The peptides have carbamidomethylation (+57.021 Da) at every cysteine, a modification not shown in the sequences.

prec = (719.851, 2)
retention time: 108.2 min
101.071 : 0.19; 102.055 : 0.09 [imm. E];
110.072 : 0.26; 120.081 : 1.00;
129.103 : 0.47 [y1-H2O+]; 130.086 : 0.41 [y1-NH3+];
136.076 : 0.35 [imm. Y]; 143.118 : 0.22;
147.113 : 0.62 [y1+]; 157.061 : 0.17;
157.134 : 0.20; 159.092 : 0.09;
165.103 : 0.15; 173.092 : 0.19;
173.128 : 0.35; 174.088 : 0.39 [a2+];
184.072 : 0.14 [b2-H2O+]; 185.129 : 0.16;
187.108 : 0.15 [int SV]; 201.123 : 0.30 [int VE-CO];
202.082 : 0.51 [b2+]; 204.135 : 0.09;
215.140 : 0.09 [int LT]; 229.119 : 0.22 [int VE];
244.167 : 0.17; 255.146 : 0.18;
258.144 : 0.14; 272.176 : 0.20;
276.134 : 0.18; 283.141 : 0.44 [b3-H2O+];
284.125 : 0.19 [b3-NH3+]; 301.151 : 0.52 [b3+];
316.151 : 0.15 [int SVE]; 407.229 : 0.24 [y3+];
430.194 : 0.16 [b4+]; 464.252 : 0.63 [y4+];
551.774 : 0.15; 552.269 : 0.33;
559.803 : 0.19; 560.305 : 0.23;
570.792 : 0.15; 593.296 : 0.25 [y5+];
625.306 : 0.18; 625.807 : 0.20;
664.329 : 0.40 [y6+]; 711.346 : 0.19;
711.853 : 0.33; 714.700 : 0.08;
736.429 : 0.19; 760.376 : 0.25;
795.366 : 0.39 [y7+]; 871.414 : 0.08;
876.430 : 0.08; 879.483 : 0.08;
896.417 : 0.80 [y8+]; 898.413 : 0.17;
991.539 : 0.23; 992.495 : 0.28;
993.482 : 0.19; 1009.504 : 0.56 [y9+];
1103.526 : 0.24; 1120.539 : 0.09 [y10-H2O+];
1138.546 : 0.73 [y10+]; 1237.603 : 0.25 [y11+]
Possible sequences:
- NSVELTMAEGPYK, probability 0.99
Mods: none
Elemental formula: C62H99N15O22S
Explained intensity: 55%
Taxon: Homo sapiens
Observed mass: 1437.687 Da
Residues whose order the peaks leave open: N1-S2, P11-Y12

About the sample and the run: This one is from Homo sapiens. MS/MS fragmentation: HCD.